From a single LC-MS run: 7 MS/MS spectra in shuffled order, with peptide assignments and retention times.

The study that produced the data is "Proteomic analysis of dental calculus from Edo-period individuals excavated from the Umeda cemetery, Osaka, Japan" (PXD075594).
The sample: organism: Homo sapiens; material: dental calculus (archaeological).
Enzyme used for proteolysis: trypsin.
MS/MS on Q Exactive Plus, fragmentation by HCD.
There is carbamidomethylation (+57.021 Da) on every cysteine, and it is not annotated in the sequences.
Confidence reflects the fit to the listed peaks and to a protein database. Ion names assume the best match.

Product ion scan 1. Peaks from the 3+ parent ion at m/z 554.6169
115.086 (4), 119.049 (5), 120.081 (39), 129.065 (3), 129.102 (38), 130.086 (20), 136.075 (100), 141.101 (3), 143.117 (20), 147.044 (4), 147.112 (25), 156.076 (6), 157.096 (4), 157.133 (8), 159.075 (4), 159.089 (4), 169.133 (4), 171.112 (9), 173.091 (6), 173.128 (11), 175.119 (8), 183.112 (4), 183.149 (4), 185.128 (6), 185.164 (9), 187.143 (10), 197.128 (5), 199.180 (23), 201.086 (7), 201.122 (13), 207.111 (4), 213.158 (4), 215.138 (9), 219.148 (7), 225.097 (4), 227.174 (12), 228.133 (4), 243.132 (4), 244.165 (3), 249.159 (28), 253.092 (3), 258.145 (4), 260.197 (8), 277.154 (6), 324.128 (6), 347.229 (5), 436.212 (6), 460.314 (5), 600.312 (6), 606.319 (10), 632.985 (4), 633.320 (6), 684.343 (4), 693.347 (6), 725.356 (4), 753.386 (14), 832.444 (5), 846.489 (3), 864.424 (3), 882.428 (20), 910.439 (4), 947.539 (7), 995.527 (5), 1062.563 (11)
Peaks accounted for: {"imm. Y": 136.075, "y1-H2O": 129.102, "a2": 249.159, "y1": 147.112, "y1-NH3": 130.086, "y10": 1062.563, "y2": 260.197, "y9": 947.539, "y11²⁺": 600.312, "b2": 277.154, "internal ADH": 324.128, "y13²⁺": 693.347, "y4": 460.314, "y3": 347.229, "y13-H2O²⁺": 684.343, "y8": 846.489}
Hits:
- YLADHDTTGLDISIK - confident
Retention time: 84.8 min

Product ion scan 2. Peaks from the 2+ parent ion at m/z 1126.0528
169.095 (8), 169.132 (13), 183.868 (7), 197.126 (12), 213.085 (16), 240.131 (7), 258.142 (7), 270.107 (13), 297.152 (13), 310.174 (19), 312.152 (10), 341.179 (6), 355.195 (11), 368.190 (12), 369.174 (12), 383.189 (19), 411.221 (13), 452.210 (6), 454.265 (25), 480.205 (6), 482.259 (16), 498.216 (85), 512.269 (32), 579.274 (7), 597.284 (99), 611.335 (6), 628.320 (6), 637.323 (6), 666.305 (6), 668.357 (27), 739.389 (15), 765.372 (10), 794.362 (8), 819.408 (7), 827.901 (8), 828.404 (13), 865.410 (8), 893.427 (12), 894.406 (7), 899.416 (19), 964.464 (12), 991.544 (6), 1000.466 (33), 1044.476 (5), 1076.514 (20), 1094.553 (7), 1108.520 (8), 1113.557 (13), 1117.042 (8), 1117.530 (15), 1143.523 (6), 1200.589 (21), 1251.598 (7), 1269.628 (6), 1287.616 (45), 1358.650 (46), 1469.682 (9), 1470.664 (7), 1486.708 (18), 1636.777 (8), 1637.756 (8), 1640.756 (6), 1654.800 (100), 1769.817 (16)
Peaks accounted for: {"y16": 1654.800, "b6": 597.284, "internal PDGLD": 498.216, "y13": 1358.650, "y12": 1287.616, "y9": 1000.466, "y4": 512.269, "y6": 668.357, "a5": 454.265, "y11": 1200.589, "y21²⁺": 1076.514, "internal PDGL": 383.189, "y8": 899.416, "y2": 310.174, "y14": 1486.708, "y17": 1769.817, "internal PD": 213.085, "b5": 482.259, "parent-NH3²⁺": 1117.530, "y7": 739.389, "internal PDG": 270.107, "internal PAQ": 297.152, "y10": 1113.557, "a2": 169.132, "y16²⁺ 13C": 828.404, "y3": 411.221, "b2": 197.126, "b4": 369.174, "b10": 964.464, "b9": 893.427, "internal PAQA": 368.190, "b8": 765.372, "b3": 312.152, "y14-NH3": 1469.682, "y16-H2O": 1636.777, "internal PA": 169.095, "parent-H2O²⁺": 1117.042, "y16-NH3": 1637.756, "y16²⁺": 827.901, "internal GVT-H2O": 240.131, "b13": 1251.598, "internal GVT": 258.142, "b6-H2O": 579.274, "a4": 341.179, "y5": 611.335, "b17": 1640.756}
Hits:
- VPDGLDPAQASSITCAGVTTYK - confident
Retention time: 90.6 min

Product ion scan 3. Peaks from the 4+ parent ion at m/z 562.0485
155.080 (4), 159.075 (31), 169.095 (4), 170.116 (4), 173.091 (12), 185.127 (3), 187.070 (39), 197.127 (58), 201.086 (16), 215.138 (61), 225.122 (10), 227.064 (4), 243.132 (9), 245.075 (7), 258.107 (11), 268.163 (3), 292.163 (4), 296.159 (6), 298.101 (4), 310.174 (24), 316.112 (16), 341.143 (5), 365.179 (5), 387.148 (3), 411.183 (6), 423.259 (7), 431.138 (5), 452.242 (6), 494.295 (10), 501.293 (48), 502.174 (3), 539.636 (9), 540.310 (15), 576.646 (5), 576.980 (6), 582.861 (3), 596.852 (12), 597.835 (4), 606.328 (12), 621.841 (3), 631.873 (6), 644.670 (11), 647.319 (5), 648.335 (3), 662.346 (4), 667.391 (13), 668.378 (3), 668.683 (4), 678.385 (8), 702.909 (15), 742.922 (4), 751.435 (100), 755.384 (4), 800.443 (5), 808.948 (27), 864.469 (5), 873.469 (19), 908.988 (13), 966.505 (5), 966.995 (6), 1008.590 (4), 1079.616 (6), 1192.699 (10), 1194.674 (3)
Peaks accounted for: {"y13²⁺": 751.435, "a2": 215.138, "y13³⁺": 501.293, "internal AD": 187.070, "internal AD-CO": 159.075, "y14²⁺": 808.948, "y2": 310.174, "y15²⁺": 873.469, "internal DAE": 316.112, "internal AE": 201.086, "y12²⁺": 702.909, "y11²⁺": 667.391, "y16²⁺": 908.988, "y16³⁺": 606.328, "internal AE-CO": 173.091, "y17³⁺": 644.670, "internal ADA": 258.107, "b2-H2O": 225.122, "y4": 494.295, "y14³⁺": 539.636, "b2": 243.132, "internal ED": 245.075, "y3": 423.259, "b3-H2O": 296.159, "y10²⁺": 631.873, "b4-H2O": 411.183, "y17²⁺": 966.505, "y14-NH3²⁺": 800.443, "y15-H2O²⁺": 864.469, "internal DAED": 431.138, "y2-H2O": 292.163, "y13-NH3²⁺": 742.922, "internal ED-H2O": 227.064, "internal PA": 169.095, "internal DAE-H2O": 298.101, "internal ADAE": 387.148, "internal IA": 185.127}
Hits:
- EIADAEDPAAKREELIALYK - confident
Retention time: 81.4 min

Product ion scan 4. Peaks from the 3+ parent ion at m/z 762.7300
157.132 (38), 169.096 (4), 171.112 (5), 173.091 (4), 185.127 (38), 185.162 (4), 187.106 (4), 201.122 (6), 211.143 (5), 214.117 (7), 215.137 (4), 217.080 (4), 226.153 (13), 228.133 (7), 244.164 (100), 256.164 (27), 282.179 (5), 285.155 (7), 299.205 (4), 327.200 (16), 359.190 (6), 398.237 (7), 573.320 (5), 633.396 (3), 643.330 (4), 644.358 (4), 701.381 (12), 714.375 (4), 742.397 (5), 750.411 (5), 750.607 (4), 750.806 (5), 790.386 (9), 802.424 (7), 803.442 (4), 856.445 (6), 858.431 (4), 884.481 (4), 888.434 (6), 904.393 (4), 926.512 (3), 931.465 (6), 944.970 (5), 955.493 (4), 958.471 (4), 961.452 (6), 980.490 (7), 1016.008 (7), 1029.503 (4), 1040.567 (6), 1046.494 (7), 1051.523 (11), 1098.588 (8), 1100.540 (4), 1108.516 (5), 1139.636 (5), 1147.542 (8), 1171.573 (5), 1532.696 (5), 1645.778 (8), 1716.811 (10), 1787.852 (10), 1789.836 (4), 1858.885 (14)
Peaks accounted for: {"y2": 244.164, "b2": 185.127, "a2": 157.132, "b3": 256.164, "b4": 327.200, "y2-H2O": 226.153, "y7": 701.381, "y20²⁺": 1051.523, "y11": 1147.542, "internal VN": 214.117, "y8": 802.424, "y18²⁺": 980.490, "y19²⁺": 1016.008, "b5": 398.237, "y10": 1046.494, "b10": 1040.567, "y3": 359.190, "internal VT": 201.122, "y9": 931.465, "y16²⁺": 888.434, "y17²⁺": 944.970, "b11": 1139.636, "y5": 573.320, "b19-H2O²⁺": 955.493, "a4": 299.205, "internal TI": 215.137, "internal AT": 173.091, "y6": 644.358, "internal TD": 217.080, "b9": 926.512}
Hits:
- ALAAALCRVNVTDETGATIDPK - confident
Retention time: 87.5 min

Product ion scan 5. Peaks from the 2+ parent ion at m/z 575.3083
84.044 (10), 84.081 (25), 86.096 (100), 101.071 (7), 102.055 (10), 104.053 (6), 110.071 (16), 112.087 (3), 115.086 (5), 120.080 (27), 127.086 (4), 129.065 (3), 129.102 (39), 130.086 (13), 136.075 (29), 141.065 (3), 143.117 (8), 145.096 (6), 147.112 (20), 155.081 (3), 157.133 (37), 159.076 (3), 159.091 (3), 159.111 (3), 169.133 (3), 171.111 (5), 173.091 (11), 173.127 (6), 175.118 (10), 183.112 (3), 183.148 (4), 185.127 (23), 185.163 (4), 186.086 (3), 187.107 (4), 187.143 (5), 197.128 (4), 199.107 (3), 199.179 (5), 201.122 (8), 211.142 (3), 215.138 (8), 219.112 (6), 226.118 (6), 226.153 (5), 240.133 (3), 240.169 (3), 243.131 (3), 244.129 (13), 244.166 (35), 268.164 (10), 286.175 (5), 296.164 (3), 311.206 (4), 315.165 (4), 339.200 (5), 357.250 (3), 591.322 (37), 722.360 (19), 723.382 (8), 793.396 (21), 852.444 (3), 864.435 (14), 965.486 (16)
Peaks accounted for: {"imm. L/I": 86.096, "a2": 157.133, "y5": 591.322, "imm. F": 120.080, "b2": 185.127, "y7": 793.396, "y6": 722.360, "y9": 965.486, "y8": 864.435, "internal TAA": 244.129, "internal TA": 173.091, "b3-H2O": 268.164, "y1": 175.118, "internal LT": 215.138, "imm. M": 104.053, "internal FA": 219.112, "internal TA-CO": 145.096, "internal TAA-H2O": 226.118, "b3": 286.175, "internal LT-CO": 187.143, "b4-H2O": 339.200, "internal PT-CO": 171.111, "internal LT-H2O": 197.128, "y5²⁺": 296.164, "internal TA-H2O": 155.081, "internal PT": 199.107, "imm. R-NH3": 112.087}
Hits:
- ALTAAMPTFAR - confident
Retention time: 83.0 min

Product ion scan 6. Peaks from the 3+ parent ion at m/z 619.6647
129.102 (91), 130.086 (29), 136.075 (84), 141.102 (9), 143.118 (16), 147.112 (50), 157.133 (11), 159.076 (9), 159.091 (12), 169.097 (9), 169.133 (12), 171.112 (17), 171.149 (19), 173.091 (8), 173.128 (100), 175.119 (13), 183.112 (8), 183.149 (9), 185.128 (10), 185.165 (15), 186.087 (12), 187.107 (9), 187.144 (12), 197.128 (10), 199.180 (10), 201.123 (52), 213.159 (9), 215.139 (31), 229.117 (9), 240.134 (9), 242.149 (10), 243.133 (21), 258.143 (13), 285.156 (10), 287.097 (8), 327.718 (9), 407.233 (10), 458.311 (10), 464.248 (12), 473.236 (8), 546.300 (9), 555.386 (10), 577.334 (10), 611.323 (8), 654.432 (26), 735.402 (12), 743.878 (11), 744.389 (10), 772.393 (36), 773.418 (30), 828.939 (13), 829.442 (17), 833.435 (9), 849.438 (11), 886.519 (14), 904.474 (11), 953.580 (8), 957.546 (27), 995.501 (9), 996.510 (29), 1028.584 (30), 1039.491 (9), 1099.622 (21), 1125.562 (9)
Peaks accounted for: {"a2": 173.128, "y1-H2O": 129.102, "b2": 201.123, "y1": 147.112, "y17²⁺": 772.393, "y7": 773.418, "y10": 1028.584, "y1-NH3": 130.086, "y9": 957.546, "y11": 1099.622, "y18²⁺ 13C": 829.442, "y8": 886.519, "y18²⁺": 828.939, "y16²⁺": 743.878, "internal NLG": 285.156, "y5": 546.300, "b2-H2O": 183.112, "internal GGGD": 287.097}
Hits:
- SIIGGGDSAAAAINLGRADK - confident
Retention time: 80.2 min

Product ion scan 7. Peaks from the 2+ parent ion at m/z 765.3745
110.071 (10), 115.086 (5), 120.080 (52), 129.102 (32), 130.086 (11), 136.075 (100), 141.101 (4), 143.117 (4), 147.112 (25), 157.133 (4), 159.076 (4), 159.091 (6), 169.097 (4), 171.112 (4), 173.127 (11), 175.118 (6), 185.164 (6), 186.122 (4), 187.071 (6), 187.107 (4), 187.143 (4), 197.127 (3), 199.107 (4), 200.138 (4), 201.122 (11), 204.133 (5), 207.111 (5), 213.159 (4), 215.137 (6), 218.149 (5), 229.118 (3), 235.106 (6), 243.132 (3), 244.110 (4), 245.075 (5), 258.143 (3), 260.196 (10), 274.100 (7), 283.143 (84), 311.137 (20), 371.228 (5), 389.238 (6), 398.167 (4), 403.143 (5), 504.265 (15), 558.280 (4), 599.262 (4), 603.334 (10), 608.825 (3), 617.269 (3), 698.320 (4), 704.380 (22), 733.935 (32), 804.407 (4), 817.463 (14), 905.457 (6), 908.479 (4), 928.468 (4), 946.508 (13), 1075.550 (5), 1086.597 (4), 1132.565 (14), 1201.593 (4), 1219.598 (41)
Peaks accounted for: {"imm. Y": 136.075, "a2": 283.143, "imm. F": 120.080, "y11": 1219.598, "y1-H2O": 129.102, "y1": 147.112, "y6": 704.380, "b2": 311.137, "y4": 504.265, "y10": 1132.565, "y7": 817.463, "y8": 946.508, "internal TV": 201.122, "internal TV-CO": 173.127, "y1-NH3": 130.086, "y5": 603.334, "y2": 260.196, "internal SGE": 274.100, "internal FS": 235.106, "internal LT": 215.137, "y3": 389.238, "internal GE": 187.071, "y9": 1075.550, "internal SGEE": 403.143, "internal FS-CO": 207.111, "internal DE": 245.075, "y3-H2O": 371.228, "internal GE-CO": 159.076, "y11-H2O": 1201.593, "b3": 398.167, "y10-NH3²⁺": 558.280, "internal LT-CO": 187.143, "internal LT-H2O": 197.127, "internal EL": 243.132}
Hits:
- YFSGEELTVDEIK - confident
Retention time: 87.5 min